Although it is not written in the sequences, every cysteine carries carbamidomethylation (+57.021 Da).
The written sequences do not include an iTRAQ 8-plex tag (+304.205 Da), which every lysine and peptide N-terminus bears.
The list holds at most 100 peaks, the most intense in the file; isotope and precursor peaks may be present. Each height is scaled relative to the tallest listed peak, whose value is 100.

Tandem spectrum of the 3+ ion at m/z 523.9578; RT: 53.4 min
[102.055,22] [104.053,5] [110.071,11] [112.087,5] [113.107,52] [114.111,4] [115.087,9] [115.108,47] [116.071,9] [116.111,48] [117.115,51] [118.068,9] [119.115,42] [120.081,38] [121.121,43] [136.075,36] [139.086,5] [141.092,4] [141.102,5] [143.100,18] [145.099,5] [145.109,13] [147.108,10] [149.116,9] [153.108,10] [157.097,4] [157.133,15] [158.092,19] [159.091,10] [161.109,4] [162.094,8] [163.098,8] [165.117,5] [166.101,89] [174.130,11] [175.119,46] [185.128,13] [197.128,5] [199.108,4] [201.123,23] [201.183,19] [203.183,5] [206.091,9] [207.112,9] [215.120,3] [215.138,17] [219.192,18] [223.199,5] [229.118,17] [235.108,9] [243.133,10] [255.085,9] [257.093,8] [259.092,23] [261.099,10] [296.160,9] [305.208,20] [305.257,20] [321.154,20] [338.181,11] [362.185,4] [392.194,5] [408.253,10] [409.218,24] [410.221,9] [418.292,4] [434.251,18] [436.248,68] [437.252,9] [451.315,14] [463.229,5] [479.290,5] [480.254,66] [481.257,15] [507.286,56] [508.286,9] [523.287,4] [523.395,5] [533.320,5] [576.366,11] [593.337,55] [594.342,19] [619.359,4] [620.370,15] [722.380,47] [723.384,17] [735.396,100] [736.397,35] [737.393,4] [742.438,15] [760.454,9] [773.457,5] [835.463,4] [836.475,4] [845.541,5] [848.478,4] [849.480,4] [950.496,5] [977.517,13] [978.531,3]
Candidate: MALDIEIAAYR
Chance of being right: 99%
Not ruled out: none
Modifications: only the fixed ones
Molecular formula: C63[13C]7H116N17[15N]O20S
Monoisotopic mass: 1568.8539 Da
Precursor mass error: -1.5 ppm
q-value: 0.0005
Neutral mass: 1568.852 Da
Order not shown by the fragments: none
Fragment ions:
Imm-E: 102.055
Imm-M: 104.053
Imm-R-NH3: 112.087
reporter ion: 113.107
reporter ion: 114.111
reporter ion: 115.108
reporter ion: 116.111
reporter ion: 117.115
reporter ion: 119.115
reporter ion: 121.121
Imm-Y: 136.075
internal-AL-CO: 157.133
y1-NH3: 158.092
y1: 175.119
internal-AL: 185.128
internal-LD-CO: 201.123
internal-AY-CO: 207.112
internal-IE-CO: 215.138
internal-LD: 229.118
internal-AY: 235.108
internal-IE: 243.133
whole tag: 305.208
y2-NH3: 321.154
y2: 338.181
y3-NH3: 392.194
a1: 408.253
y3: 409.218
y3 isotope: 410.221
b1: 436.248
b1 isotope: 437.252
y4-NH3: 463.229
a2: 479.290
y4: 480.254
y4 isotope: 481.257
b2: 507.286
b2 isotope: 508.286
y5: 593.337
y5 isotope: 594.342
b3: 620.370
y6: 722.380
y6 isotope: 723.384
b4: 735.396
b4 isotope: 736.397
y7: 835.463
b5: 848.478
b5 isotope: 849.480
y8: 950.496
b6: 977.517

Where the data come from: Digestion protease: trypsin. Which instrument? Q Exactive.